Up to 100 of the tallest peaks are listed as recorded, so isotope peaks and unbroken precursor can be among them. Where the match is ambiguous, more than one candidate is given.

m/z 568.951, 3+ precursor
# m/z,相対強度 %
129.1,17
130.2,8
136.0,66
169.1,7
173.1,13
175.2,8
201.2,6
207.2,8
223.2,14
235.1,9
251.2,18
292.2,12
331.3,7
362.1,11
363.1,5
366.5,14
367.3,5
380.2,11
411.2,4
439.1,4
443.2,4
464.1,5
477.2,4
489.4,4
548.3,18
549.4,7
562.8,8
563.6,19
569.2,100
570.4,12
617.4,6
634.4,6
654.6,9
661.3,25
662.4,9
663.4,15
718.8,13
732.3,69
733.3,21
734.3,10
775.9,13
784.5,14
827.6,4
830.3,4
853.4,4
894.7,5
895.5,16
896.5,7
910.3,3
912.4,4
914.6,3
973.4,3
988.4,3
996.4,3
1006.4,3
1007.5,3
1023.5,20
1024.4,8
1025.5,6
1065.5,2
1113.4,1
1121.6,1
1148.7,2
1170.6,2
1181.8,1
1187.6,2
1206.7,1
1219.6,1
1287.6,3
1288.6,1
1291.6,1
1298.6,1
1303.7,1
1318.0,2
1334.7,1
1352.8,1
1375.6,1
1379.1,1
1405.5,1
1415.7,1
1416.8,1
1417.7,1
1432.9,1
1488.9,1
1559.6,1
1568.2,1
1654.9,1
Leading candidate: HLEPALAYQLELNR, carrying a calcium ion in place of two protons (+37.947 Da) at an undetermined site
Conf.: 90%
Peak identities: b7 (732.3), imm. Y (136.0), b6 (661.3), b7 isotope (733.3), b9 (1023.5), b5 (548.3), b2 (251.2), b8 (895.5), y11++ (663.4), b7++ (366.5), y13++ (784.5), a2 (223.2), y13-NH3++ or y13-H2O++ (775.9), y12-H2O++ (718.8), b3-H2O (362.1), b3 (380.2), b6 isotope (662.4), b9 isotope (1024.4), y1 (175.2), b8 isotope (896.5), b5 isotope (549.4), b6++ (331.3), b4 (477.2), b9-NH3 (1006.4), y7 (973.4), b11 (1303.7)

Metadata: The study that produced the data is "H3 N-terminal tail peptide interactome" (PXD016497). The sample derives from Xenopus laevis. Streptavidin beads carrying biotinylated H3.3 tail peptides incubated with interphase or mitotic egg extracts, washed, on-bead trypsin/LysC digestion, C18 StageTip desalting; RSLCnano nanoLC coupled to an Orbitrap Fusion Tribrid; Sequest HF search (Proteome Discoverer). Digestion was done with trypsin. Fragmentation was done with HCD. Low-resolution MS/MS; allow 0.5 m/z on fragment masses.